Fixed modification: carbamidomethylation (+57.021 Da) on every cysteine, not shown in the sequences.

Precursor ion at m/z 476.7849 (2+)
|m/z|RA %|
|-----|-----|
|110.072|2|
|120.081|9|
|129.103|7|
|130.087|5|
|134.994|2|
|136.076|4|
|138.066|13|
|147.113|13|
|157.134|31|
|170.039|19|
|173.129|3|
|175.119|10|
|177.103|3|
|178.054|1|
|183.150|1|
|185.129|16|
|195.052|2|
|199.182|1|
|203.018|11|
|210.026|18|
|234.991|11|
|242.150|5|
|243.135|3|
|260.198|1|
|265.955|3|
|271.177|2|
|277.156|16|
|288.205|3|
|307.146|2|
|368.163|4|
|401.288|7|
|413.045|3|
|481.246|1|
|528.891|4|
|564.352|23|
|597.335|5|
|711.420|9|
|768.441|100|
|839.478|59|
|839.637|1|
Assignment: LAGFYLLR
ID confidence: high
Next best: nothing close
Mods: none
Formula: C47H73N11O10
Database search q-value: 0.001
Species: Acanthamoeba castellanii
Neutral mass: 951.555 Da
Stretches of unproven order: none
Interpreted peaks:
120.081 → Imm-F
136.076 → Imm-Y
157.134 → a2
175.119 → y1
185.129 → b2
242.150 → b3
271.177 → y2-NH3
277.156 → internal YL
288.205 → y2
368.163 → internal GFY
401.288 → y3
481.246 → internal GFYL
564.352 → y4
711.420 → y5
768.441 → y6
839.478 → y7

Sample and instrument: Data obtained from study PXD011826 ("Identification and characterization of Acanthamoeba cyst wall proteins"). Sample: Acanthamoeba castellanii str. Neff. The enzyme used for digestion was trypsin.